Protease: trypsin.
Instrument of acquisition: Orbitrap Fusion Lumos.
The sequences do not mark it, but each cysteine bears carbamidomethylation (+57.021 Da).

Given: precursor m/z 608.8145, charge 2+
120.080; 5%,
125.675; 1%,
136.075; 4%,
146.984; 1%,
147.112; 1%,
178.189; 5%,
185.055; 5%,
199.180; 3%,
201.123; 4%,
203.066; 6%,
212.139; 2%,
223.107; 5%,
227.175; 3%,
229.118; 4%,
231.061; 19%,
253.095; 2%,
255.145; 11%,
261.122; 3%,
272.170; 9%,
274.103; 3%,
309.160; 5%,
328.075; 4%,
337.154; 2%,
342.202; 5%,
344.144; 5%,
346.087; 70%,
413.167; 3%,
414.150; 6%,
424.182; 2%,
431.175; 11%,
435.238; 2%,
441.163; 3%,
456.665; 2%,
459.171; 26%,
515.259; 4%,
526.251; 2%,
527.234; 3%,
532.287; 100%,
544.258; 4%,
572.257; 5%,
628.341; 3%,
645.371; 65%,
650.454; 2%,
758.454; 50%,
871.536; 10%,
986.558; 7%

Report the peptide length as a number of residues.
Residues: 10.

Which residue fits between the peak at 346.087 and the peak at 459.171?
Gap: 113.084 | Match: leucine or isoleucine (L/I) | Residue mass: 113.084

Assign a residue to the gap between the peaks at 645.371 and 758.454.
The interval measures 113.083 and matches leucine or isoleucine (L/I), residue mass 113.084.

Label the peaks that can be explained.
532.287 is y4, 346.087 is b3, 645.371 is y5, 758.454 is y6, 459.171 is b4, 231.061 is b2, 431.175 is a4, 255.145 is y2-NH3, 871.536 is y7, 272.170 is y2, 986.558 is y8, 203.066 is a2, 572.257 is b5, 344.144 is internal DDL, 342.202 is internal DLL, 229.118 is internal DL, 201.123 is internal DL-CO, 544.258 is a5, 328.075 is b3-H2O, 136.075 is imm(Y), 515.259 is y4-NH3, 261.122 is internal PY, 441.163 is b4-H2O, 628.341 is y5-NH3, 199.180 is internal LL-CO, 227.175 is internal LL, 435.238 is y3

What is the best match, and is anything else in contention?
#1 DDDLLLPYPR - 99%

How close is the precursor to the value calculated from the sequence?
Taking 608.8141 as the calculated m/z, the error equals +0.7 ppm.

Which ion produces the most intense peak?
The annotation at m/z 532.287 is y4, which stands for the last 4 residues (PYPR), charge 1+.

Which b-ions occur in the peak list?
b2, b3, b4 and b5.